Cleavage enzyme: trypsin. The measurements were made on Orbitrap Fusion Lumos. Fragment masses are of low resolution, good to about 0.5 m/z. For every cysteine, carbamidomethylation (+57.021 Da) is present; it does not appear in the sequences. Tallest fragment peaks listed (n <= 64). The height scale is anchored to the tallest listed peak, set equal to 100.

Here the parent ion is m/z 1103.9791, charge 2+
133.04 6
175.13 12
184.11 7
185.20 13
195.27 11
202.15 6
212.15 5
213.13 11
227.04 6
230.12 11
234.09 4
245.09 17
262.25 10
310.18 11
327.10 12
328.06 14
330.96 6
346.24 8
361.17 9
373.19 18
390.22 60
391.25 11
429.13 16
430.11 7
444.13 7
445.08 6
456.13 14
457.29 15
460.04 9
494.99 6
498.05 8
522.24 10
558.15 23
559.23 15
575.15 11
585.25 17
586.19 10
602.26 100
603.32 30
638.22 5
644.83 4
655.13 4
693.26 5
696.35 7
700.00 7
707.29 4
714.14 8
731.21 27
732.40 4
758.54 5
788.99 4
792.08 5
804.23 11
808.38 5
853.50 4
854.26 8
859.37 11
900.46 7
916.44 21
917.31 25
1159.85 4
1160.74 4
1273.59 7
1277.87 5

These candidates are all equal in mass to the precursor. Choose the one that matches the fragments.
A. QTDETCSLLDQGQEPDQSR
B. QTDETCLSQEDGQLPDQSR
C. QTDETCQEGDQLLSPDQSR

A = QTDETCSLLDQGQEPDQSR. Matches among the b and y ions: 11 for A, 7 for B and 7 for C.

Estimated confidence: secure
Fragment ions:
ion	m/z
y1	175.13
y2	262.25
y3	390.22
y5	602.26
y6	731.21
y7	859.37
y8	916.44
y12++	693.26
b2	230.12
b5	575.15
y2-NH3	245.09
y3-NH3	373.19
y5-NH3	585.25
b2-H2O	212.15
b2-NH3	213.13
b3-H2O	327.10
b3-NH3	328.06
b4-H2O	456.13
b4-NH3	457.29
b5-NH3	558.15
b7-H2O	804.23
b8-H2O	917.31
b11-H2O	1273.59
a2	202.15
a6	707.29
y3 isotope	391.25
y5 isotope	603.32
y6 isotope	732.40